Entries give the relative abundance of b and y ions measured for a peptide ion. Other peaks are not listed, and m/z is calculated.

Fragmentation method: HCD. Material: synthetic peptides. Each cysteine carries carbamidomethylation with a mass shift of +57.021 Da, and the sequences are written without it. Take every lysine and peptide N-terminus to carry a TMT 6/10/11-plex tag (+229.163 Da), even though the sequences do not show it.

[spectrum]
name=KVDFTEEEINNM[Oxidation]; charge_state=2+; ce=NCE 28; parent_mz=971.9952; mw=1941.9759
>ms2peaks
	mz=166.053 int=10 "y1"
	mz=280.096 int=35 "y2"
	mz=394.139 int=39 "y3"
	mz=507.223 int=10 "y4"
	mz=587.428 int=9 "b1"
	mz=589.845 int=11 "b6 2+"
	mz=636.266 int=3 "y5"
	mz=654.366 int=20 "b7 2+"
	mz=686.497 int=6 "b2"
	mz=718.887 int=100 "b8 2+"
	mz=765.308 int=1 "y6"
	mz=775.429 int=58 "b9 2+"
	mz=801.523 int=28 "b3"
	mz=832.451 int=52 "b10 2+"
	mz=889.472 int=42 "b11 2+"
	mz=948.592 int=5 "b4"
	mz=1049.640 int=4 "b5"
	mz=1142.467 int=2 "y9"
	mz=1178.682 int=7 "b6"
	mz=1307.725 int=8 "b7"
	mz=1436.767 int=16 "b8"
	mz=1549.851 int=12 "b9"
	mz=1663.894 int=4 "b10"

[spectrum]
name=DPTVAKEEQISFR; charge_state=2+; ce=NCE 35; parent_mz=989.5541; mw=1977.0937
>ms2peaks
	mz=175.119 int=14 "y1"
	mz=322.187 int=1 "y2"
	mz=345.197 int=53 "b1"
	mz=409.219 int=4 "y3"
	mz=442.250 int=1 "b2"
	mz=522.303 int=2 "y4"
	mz=543.298 int=6 "b3"
	mz=633.356 int=3 "y8 2+"
	mz=642.366 int=5 "b4"
	mz=650.362 int=10 "y5"
	mz=664.877 int=3 "b8 2+"
	mz=668.875 int=2 "y9 2+"
	mz=718.409 int=4 "y10 2+"
	mz=728.906 int=8 "b9 2+"
	mz=768.933 int=3 "y11 2+"
	mz=779.405 int=7 "y6"
	mz=785.448 int=5 "b10 2+"
	mz=817.459 int=100 "y12 2+"
	mz=828.964 int=3 "b11 2+"
	mz=902.498 int=4 "b12 2+"
	mz=908.447 int=3 "y7"
	mz=1199.704 int=2 "b7"
	mz=1265.705 int=3 "y8"
	mz=1328.746 int=2 "b8"
	mz=1336.742 int=5 "y9"
	mz=1435.811 int=2 "y10"
	mz=1456.805 int=2 "b9"
	mz=1633.911 int=20 "y12"

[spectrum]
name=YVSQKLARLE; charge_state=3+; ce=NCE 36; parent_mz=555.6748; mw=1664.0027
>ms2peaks
	mz=148.060 int=14 "y1"
	mz=261.145 int=14 "y2"
	mz=393.234 int=29 "b1"
	mz=492.302 int=14 "b2"
	mz=532.829 int=100 "b5 2+"
	mz=587.361 int=29 "y8 2+"
	mz=589.371 int=71 "b6 2+"
	mz=624.889 int=43 "b7 2+"
	mz=636.896 int=43 "y9 2+"

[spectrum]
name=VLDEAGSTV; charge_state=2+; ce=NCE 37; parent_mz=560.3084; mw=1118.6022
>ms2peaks
	mz=118.086 int=8 "y1"
	mz=219.134 int=39 "y2"
	mz=329.239 int=24 "b1"
	mz=442.323 int=11 "b2"
	mz=557.350 int=59 "b3"
	mz=686.392 int=100 "b4"
	mz=757.429 int=39 "b5"
	mz=814.451 int=61 "b6"
	mz=901.483 int=17 "b7"
	mz=1002.531 int=2 "b8"

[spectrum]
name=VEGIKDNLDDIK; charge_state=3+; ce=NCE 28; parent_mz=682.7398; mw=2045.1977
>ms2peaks
	mz=329.239 int=17 "b1"
	mz=376.276 int=26 "y1"
	mz=458.281 int=19 "b2"
	mz=489.360 int=59 "y2"
	mz=493.326 int=9 "b5 2+"
	mz=515.303 int=7 "b3"
	mz=550.839 int=63 "b6 2+"
	mz=604.387 int=34 "y3"
	mz=607.861 int=20 "b7 2+"
	mz=628.387 int=8 "b4"
	mz=664.403 int=11 "b8 2+"
	mz=709.916 int=7 "y8 2+"
	mz=719.414 int=15 "y4"
	mz=721.916 int=45 "b9 2+"
	mz=766.458 int=3 "y9 2+"
	mz=779.430 int=69 "b10 2+"
	mz=794.969 int=20 "y10 2+"
	mz=832.498 int=7 "y5"
	mz=835.972 int=11 "b11 2+"
	mz=859.490 int=24 "y11 2+"
	mz=946.541 int=100 "y6"
	mz=1061.568 int=9 "y7"
	mz=1442.826 int=2 "b9"
	mz=1557.852 int=3 "b10"
	mz=1717.974 int=1 "y11"

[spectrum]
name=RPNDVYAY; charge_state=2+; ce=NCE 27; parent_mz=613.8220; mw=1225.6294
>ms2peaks
	mz=182.081 int=19 "y1"
	mz=253.118 int=15 "y2"
	mz=356.701 int=79 "b4 2+"
	mz=386.271 int=6 "b1"
	mz=406.235 int=27 "b5 2+"
	mz=416.182 int=3 "y3"
	mz=487.766 int=83 "b6 2+"
	mz=523.285 int=100 "b7 2+"
	mz=712.394 int=19 "b4"
	mz=811.462 int=20 "b5"
	mz=841.373 int=3 "y7"
	mz=974.526 int=28 "b6"
	mz=1045.563 int=17 "b7"

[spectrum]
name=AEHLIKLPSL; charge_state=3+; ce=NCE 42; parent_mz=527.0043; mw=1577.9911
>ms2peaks
	mz=110.071 int=47 "imm(H)"
	mz=132.102 int=2 "y1"
	mz=219.134 int=12 "y2"
	mz=284.158 int=100 "b3 2+"
	mz=301.207 int=13 "b1"
	mz=316.187 int=26 "y3"
	mz=340.700 int=35 "b4 2+"
	mz=397.242 int=5 "b5 2+"
	mz=430.250 int=86 "b2"
	mz=567.309 int=93 "b3"
	mz=575.381 int=3 "y8 2+"
	mz=575.871 int=29 "b6 2+"
	mz=632.413 int=3 "b7 2+"
	mz=680.393 int=16 "b4"
	mz=786.529 int=7 "y5"
	mz=793.477 int=4 "b5"
	mz=899.613 int=3 "y6"

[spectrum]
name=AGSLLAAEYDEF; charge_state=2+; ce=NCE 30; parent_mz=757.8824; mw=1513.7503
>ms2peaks
	mz=166.086 int=17 "y1"
	mz=295.129 int=7 "y2"
	mz=301.207 int=6 "b1"
	mz=410.156 int=4 "y3"
	mz=445.261 int=7 "b3"
	mz=558.345 int=37 "b4"
	mz=573.219 int=6 "y4"
	mz=671.429 int=76 "b5"
	mz=742.466 int=94 "b6"
	mz=813.503 int=70 "b7"
	mz=942.546 int=100 "b8"
	mz=1105.609 int=13 "b9"
	mz=1220.636 int=20 "b10"

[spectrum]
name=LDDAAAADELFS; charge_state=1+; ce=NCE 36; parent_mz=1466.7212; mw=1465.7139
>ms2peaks
	mz=343.254 int=15 "b1"
	mz=458.281 int=32 "b2"
	mz=573.308 int=100 "b3"
	mz=644.345 int=44 "b4"
	mz=715.382 int=50 "b5"
	mz=786.419 int=30 "b6"
	mz=857.457 int=10 "b7"
	mz=972.484 int=39 "b8"
	mz=1101.526 int=17 "b9"
	mz=1214.610 int=3 "b10"

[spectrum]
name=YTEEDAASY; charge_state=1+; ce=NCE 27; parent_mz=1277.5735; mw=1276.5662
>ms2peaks
	mz=393.234 int=15 "b1"
	mz=494.281 int=10 "b2"
	mz=623.324 int=19 "b3"
	mz=752.366 int=23 "b4"
	mz=867.393 int=100 "b5"
	mz=938.430 int=56 "b6"
	mz=1009.468 int=69 "b7"
	mz=1096.500 int=35 "b8"

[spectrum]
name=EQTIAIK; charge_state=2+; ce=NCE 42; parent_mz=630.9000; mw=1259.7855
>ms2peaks
	mz=359.213 int=30 "b1"
	mz=376.276 int=100 "y1"
	mz=487.271 int=17 "b2"
	mz=489.360 int=17 "y2"
	mz=560.397 int=24 "y3"
	mz=588.319 int=27 "b3"
	mz=673.481 int=4 "y4"
	mz=701.403 int=17 "b4"
	mz=772.440 int=24 "b5"
	mz=774.529 int=6 "y5"
	mz=885.524 int=8 "b6"

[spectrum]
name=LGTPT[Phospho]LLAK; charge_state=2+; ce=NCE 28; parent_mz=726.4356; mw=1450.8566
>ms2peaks
	mz=343.254 int=43 "b1"
	mz=376.276 int=42 "y1"
	mz=400.276 int=16 "b2"
	mz=447.313 int=42 "y2"
	mz=476.278 int=3 "y6 2+"
	mz=501.323 int=100 "b3"
	mz=560.397 int=27 "y3"
	mz=598.376 int=2 "b4"
	mz=673.481 int=71 "y4"
	mz=779.390 int=7 "b5"
	mz=892.474 int=4 "b6"
	mz=951.548 int=15 "y6"
	mz=1005.558 int=8 "b7"
	mz=1076.595 int=6 "b8"
	mz=1109.617 int=7 "y8"